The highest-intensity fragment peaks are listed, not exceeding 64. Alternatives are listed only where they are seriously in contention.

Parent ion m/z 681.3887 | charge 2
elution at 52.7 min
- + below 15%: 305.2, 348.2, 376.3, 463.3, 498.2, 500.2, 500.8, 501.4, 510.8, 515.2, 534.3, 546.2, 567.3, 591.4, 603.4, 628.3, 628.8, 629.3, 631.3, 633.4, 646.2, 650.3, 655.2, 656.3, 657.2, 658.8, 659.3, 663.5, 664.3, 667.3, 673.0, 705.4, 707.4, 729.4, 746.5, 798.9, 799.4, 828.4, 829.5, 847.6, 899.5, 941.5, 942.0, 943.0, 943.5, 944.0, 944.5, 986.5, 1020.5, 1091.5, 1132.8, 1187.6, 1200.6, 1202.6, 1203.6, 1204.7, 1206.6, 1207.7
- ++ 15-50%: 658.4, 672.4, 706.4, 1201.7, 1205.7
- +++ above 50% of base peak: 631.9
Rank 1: [TMTpro]-ASAVLTPGGER 0.99
Elemental formula: C52[13C]7H101N15[15N]2O19
Error: -0.5 ppm
Cleavages seen: 7 of 10
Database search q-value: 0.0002
Protein match: Zinc finger CGNR domain-containing protein (KY5_5814c, A0A291QGV3)
Residues: 98-108
Species: Streptomyces formicae
Observed mass: 1360.763 Da
Fragment ions: 515.2 (y5), 729.4 (y7 +LT), 828.4 (y8 +V), 899.5 (y9 +A), 986.5 (y10 +S), 376.3 (b1 +[TMTpro]-A), 463.3 (b2 +S), 534.3 (b3 +A), 633.4 (b4 +V), 746.5 (b5 +L), 847.6 (b6 +T), 1187.6 (b10), 498.2 (y5-NH3), 348.2 (a1), 672.4 (precursor-H2O²⁺)

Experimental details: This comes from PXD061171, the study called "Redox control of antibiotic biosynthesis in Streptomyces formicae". The analysed material came from Streptomyces formicae. Sample conditions: material: whole-cell biomass; medium: SFM agar; time: 5 days growth. Enzyme: trypsin. Instrument = Orbitrap Eclipse; fragmentation = CID. Low-resolution MS/MS; allow 0.5 m/z on fragment masses.